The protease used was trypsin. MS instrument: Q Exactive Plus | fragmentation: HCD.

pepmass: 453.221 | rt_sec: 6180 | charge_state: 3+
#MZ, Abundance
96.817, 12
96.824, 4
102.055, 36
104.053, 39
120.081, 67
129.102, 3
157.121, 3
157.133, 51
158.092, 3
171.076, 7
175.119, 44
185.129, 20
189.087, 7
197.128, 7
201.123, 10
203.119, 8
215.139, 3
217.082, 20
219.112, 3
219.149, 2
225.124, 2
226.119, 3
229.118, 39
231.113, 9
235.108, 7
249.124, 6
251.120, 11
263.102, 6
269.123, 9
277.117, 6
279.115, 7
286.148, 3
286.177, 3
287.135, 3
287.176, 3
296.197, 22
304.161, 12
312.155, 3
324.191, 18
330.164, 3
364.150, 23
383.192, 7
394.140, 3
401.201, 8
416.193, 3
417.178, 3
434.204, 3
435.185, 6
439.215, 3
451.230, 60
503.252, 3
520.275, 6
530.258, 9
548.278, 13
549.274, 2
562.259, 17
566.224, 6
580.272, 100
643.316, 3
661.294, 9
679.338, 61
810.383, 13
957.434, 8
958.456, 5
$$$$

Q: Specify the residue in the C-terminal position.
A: Arginine, i.e. R.

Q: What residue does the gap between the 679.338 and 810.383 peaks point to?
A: Observed difference: 131.045. Matching residue: methionine (M). Residue mass: 131.040.

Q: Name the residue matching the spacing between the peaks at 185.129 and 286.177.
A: The gap equals 101.048 and corresponds to threonine (T), which has a residue mass of 101.048.

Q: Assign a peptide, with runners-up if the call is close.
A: ALTDFMVEFER (0.99)

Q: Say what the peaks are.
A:
580.272	y4
120.081	imm F
679.338	y5
451.230	y3
157.133	a2
175.119	y1
104.053	imm M
229.118	internal-VE
102.055	imm E
364.150	internal-TDF
185.129	b2
217.082	internal-TD
562.259	y4-H2O
810.383	y6
548.278	b5
304.161	y2
251.120	internal-FM-CO
201.123	internal-VE-CO
530.258	b5-H2O
661.294	b6-H2O
957.434	y7
401.201	b4
189.087	internal-TD-CO
279.115	internal-FM
197.128	internal-LT-H2O
235.108	internal-DF-CO
383.192	b4-H2O
263.102	internal-DF
520.275	a5
277.117	internal-EF
249.124	internal-EF-CO
158.092	y1-NH3
434.204	y3-NH3
286.177	b3
287.135	y2-NH3
286.148	y2-H2O
394.140	internal-DFM
215.139	internal-LT
330.164	internal-LTD
226.119	y3 2+
312.155	internal-LTD-H2O

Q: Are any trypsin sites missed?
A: There are none.

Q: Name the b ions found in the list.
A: b2, b3, b4 and b5.

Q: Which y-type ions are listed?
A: y1, y2, y3, y4, y5, y6 and y7.